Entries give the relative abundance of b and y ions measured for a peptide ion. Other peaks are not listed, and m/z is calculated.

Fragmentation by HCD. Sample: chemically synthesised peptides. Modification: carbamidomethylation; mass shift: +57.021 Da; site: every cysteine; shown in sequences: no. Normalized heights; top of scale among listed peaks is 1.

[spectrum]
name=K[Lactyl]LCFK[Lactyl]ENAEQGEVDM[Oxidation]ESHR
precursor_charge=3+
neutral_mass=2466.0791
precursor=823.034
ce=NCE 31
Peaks
175.119 : 1.00 (y1)
312.178 : 0.27 (y2)
314.207 : 0.65 (b2)
338.148 : 0.02 (y5²⁺)
395.661 : 0.02 (y6²⁺)
399.210 : 0.23 (y3)
474.238 : 0.15 (b3)
509.717 : 0.05 (y8²⁺)
528.253 : 0.10 (y4)
538.227 : 0.04 (y9²⁺)
568.276 : 0.05 (b8²⁺)
602.257 : 0.15 (y10²⁺)
666.778 : 0.03 (y11²⁺)
675.288 : 0.17 (y5)
696.827 : 0.20 (b10²⁺)
702.296 : 0.13 (y12²⁺)
759.318 : 0.16 (y13²⁺)
790.315 : 0.49 (y6)
889.383 : 0.32 (y7)
923.897 : 0.11 (y15²⁺)
997.431 : 0.17 (y16²⁺)
1018.426 : 0.09 (y8)
1034.946 : 0.04 (b16²⁺)
1075.447 : 0.43 (y9)
1133.989 : 0.01 (y18²⁺)
1203.506 : 0.47 (y10)
1264.588 : 0.02 (b9)
1332.548 : 0.06 (y11)
1403.586 : 0.07 (y12)
1517.629 : 0.04 (y13)
1646.671 : 0.09 (y14)

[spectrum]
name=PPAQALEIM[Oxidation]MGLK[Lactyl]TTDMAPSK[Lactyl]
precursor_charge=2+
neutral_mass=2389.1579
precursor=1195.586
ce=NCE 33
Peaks
394.208 : 0.30 (b4)
403.219 : 1.00 (y3)
465.246 : 0.23 (b5)
578.330 : 0.41 (b6)

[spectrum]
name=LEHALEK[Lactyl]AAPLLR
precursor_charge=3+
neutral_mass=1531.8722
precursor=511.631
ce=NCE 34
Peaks
175.119 : 0.16 (y1)
243.134 : 0.01 (b2)
249.674 : 0.24 (y4²⁺)
285.192 : 0.03 (y5²⁺)
288.203 : 0.08 (y2)
380.193 : 0.10 (b3)
401.287 : 0.09 (y3)
447.240 : 0.11 (b7²⁺)
451.230 : 0.16 (b4)
482.759 : 0.85 (b8²⁺)
498.340 : 1.00 (y4)
518.277 : 0.01 (b9²⁺)
564.314 : 0.13 (b5)
569.377 : 0.31 (y5)
640.414 : 0.30 (y6)
693.357 : 0.18 (b6)
840.530 : 0.02 (y7)
893.473 : 0.16 (b7)
964.510 : 0.08 (b8)
969.573 : 0.01 (y8)
1035.547 : 0.01 (b9)

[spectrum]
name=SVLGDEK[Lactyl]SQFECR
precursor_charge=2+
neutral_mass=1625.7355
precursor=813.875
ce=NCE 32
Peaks
175.119 : 1.00 (y1)
187.108 : 0.94 (b2)
300.192 : 0.08 (b3)
335.150 : 0.03 (y2)
357.213 : 0.04 (b4)
513.737 : 0.03 (y7²⁺)
601.283 : 0.16 (b6)
635.772 : 0.02 (y9²⁺)
664.283 : 0.02 (y10²⁺)
726.819 : 0.12 (b12²⁺)
739.319 : 0.07 (y5)
770.359 : 0.01 (y12²⁺)
801.399 : 0.02 (b7)
1016.490 : 0.10 (b9)
1270.537 : 0.01 (y9)
1327.558 : 0.31 (y10)

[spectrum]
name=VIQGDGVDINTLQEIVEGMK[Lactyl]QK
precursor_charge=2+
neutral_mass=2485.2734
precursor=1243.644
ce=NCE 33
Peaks
147.113 : 0.05 (y1)
213.160 : 0.26 (b2)
275.171 : 0.18 (y2)
341.218 : 0.22 (b3)
398.240 : 0.06 (b4)
475.287 : 0.66 (y3)
513.267 : 0.09 (b5)
570.288 : 0.14 (b6)
606.328 : 0.21 (y4)
663.349 : 1.00 (y5)
669.357 : 0.09 (b7)
738.392 : 0.01 (y12²⁺)
784.384 : 0.18 (b8)
792.392 : 0.88 (y6)
795.414 : 0.03 (y13²⁺)
891.460 : 0.85 (y7)
897.468 : 0.07 (b9)
909.469 : 0.02 (y15²⁺)
1004.544 : 0.39 (y8)
1011.511 : 0.03 (b10)
1112.558 : 0.03 (b11)
1133.587 : 0.38 (y9)
1261.646 : 0.38 (y10)
1374.730 : 0.26 (y11)
1475.777 : 0.24 (y12)
1482.743 : 0.02 (b14)
1589.820 : 0.37 (y13)
1702.904 : 0.14 (y14)
1817.931 : 0.21 (y15)
1917.000 : 0.02 (y16)
1974.021 : 0.04 (y17)

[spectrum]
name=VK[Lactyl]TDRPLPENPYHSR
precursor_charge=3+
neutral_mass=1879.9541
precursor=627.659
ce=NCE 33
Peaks
175.119 : 0.11 (y1)
200.109 : 0.02 (y3²⁺)
201.123 : 0.02 (b3²⁺)
262.151 : 0.06 (y2)
281.640 : 0.02 (y4²⁺)
300.192 : 0.16 (b2)
330.167 : 0.21 (y5²⁺)
336.687 : 0.08 (b5²⁺)
385.214 : 0.06 (b6²⁺)
387.188 : 0.03 (y6²⁺)
399.210 : 0.16 (y3)
401.239 : 0.02 (b3)
441.756 : 0.07 (b7²⁺)
451.709 : 0.01 (y7²⁺)
490.282 : 0.02 (b8²⁺)
500.236 : 0.09 (y8²⁺)
516.266 : 0.01 (b4)
554.803 : 0.03 (b9²⁺)
556.778 : 0.01 (y9²⁺)
562.273 : 0.11 (y4)
605.304 : 0.01 (y10²⁺)
611.825 : 0.02 (b10²⁺)
659.326 : 0.50 (y5)
672.367 : 0.07 (b5)
683.355 : 0.17 (y11²⁺)
740.868 : 0.10 (y12²⁺)
741.883 : 0.02 (b12²⁺)
773.369 : 0.22 (y6)
791.392 : 1.00 (y13²⁺)
810.412 : 0.05 (b13²⁺)
882.504 : 0.24 (b7)
891.450 : 0.54 (y14²⁺)
902.411 : 0.09 (y7)
999.464 : 0.18 (y8)
1108.600 : 0.12 (b9)
1209.601 : 0.08 (y10)
1222.643 : 0.12 (b10)

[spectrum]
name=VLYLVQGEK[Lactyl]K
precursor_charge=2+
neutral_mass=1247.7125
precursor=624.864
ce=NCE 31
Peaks
147.113 : 0.15 (y1)
213.160 : 1.00 (b2)
347.229 : 0.34 (y2)
376.223 : 0.48 (b3)
380.714 : 0.07 (y6²⁺)
476.271 : 0.06 (y3)
489.307 : 0.09 (b4)
518.787 : 0.01 (y8²⁺)
533.293 : 0.39 (y4)
588.376 : 0.04 (b5)
661.352 : 0.41 (y5)
716.434 : 0.01 (b6)
760.420 : 0.73 (y6)
873.504 : 0.35 (y7)
1036.567 : 0.84 (y8)
1149.651 : 0.08 (y9)

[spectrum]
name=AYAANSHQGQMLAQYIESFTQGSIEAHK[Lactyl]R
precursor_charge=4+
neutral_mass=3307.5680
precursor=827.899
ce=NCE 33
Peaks
175.119 : 0.36 (y1)
235.108 : 0.60 (b2)
306.145 : 0.23 (b3)
375.235 : 0.24 (y2)
377.182 : 0.09 (b4)
485.259 : 0.13 (y8²⁺)
512.294 : 0.24 (y3)
514.731 : 0.17 (b10²⁺)
549.289 : 0.06 (y9²⁺)
580.251 : 0.20 (b11²⁺)
583.331 : 0.43 (y4)
599.812 : 0.21 (y10²⁺)
636.793 : 0.11 (b12²⁺)
673.347 : 0.18 (y11²⁺)
712.374 : 0.42 (y5)
716.863 : 0.37 (y12²⁺)
717.367 : 0.19 (y18³⁺)
736.341 : 0.10 (b14²⁺)
781.384 : 0.42 (y13²⁺)
817.873 : 0.10 (b15²⁺)
825.458 : 0.21 (y6)
837.926 : 0.48 (y14²⁺)
843.374 : 0.10 (b8)
900.396 : 0.08 (b9)
912.490 : 0.29 (y7)
919.458 : 0.32 (y15²⁺)
969.511 : 1.00 (y8)
983.487 : 0.07 (y16²⁺)
1019.005 : 0.22 (y17²⁺)
1028.454 : 0.40 (b10)
1097.570 : 0.53 (y9)
1159.495 : 0.49 (b11)
1198.617 : 0.72 (y10)
1272.579 : 0.25 (b12)
1343.616 : 0.22 (b13)
1345.686 : 0.17 (y11)
1432.718 : 0.30 (y12)
1471.675 : 0.07 (b14)
1561.760 : 0.32 (y13)
1674.845 : 0.05 (y14)

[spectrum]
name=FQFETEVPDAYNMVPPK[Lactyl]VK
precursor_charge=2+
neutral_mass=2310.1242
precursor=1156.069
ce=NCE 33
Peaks
147.113 : 0.05 (y1)
246.181 : 0.03 (y2)
276.134 : 0.20 (b2)
423.203 : 0.04 (b3)
543.350 : 0.09 (y4)
552.245 : 0.05 (b4)
640.403 : 1.00 (y5)
739.471 : 0.05 (y6)
1430.735 : 0.19 (y12)

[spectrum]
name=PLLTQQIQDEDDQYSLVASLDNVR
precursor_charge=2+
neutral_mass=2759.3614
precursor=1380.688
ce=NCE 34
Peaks
175.119 : 0.38 (y1)
211.144 : 0.74 (b2)
324.228 : 0.26 (b3)
388.230 : 0.57 (y3)
425.276 : 0.20 (b4)
503.257 : 0.23 (y4)
553.334 : 0.17 (b5)
616.341 : 0.18 (y5)
681.393 : 0.51 (b6)
703.373 : 0.40 (y6)
774.410 : 1.00 (y7)
794.477 : 0.10 (b7)
873.479 : 0.56 (y8)
986.563 : 0.34 (y9)
1037.563 : 0.13 (b9)
1073.595 : 0.47 (y10)
1236.658 : 0.24 (y11)
1364.717 : 0.40 (y12)
1479.744 : 0.25 (y13)
1594.771 : 0.22 (y14)
1723.813 : 0.23 (y15)
1838.840 : 0.19 (y16)
1966.899 : 0.19 (y17)

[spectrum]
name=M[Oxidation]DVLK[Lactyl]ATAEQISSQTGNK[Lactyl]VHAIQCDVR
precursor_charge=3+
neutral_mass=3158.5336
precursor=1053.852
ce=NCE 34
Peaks
175.119 : 1.00 (y1)
263.070 : 0.35 (b2)
274.187 : 0.41 (y2)
362.138 : 0.79 (b3)
475.222 : 0.16 (b4)
734.870 : 0.16 (y12²⁺)
1032.002 : 0.30 (b18²⁺)
1157.066 : 0.31 (y20²⁺)
1386.171 : 0.16 (b24²⁺)

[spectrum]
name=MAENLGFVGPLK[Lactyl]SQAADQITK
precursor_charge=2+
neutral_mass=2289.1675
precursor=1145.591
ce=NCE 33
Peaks
147.113 : 1.00 (y1)
203.085 : 0.36 (b2)
248.160 : 0.42 (y2)
332.127 : 0.23 (b3)
361.245 : 0.15 (y3)
489.303 : 0.25 (y4)
559.254 : 0.26 (b5)
604.330 : 0.16 (y5)
675.367 : 0.37 (y6)
746.404 : 0.35 (y7)
961.495 : 0.45 (y9)
1371.748 : 0.33 (y12)
1428.769 : 0.59 (y13)

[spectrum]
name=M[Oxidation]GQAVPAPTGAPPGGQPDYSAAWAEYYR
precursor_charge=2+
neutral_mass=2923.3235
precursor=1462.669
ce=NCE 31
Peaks
175.119 : 0.21 (y1)
205.064 : 0.04 (b2)
333.123 : 0.50 (b3)
338.182 : 0.14 (y2)
404.160 : 1.00 (b4)
501.246 : 0.08 (y3)
503.228 : 0.79 (b5)
630.288 : 0.15 (y4)
671.318 : 0.23 (b7)
701.325 : 0.26 (y5)
768.371 : 0.01 (b8)
869.419 : 0.04 (b9)
887.405 : 0.09 (y6)
915.908 : 0.01 (y16²⁺)
926.440 : 0.01 (b10)
958.442 : 0.14 (y7)
964.434 : 0.50 (y17²⁺)
997.477 : 0.41 (b11)
1029.479 : 0.05 (y8)
1116.511 : 0.07 (y9)
1127.514 : 0.05 (y21²⁺)
1211.559 : 0.07 (y23²⁺)
1248.604 : 0.04 (b14)
1279.574 : 0.07 (y10)
1305.626 : 0.01 (b15)
1394.601 : 0.05 (y11)
1433.684 : 0.01 (b16)
1491.654 : 0.22 (y12)
1619.713 : 0.02 (y13)
1733.755 : 0.01 (y15)
1895.859 : 0.01 (b20)
1927.861 : 0.20 (y17)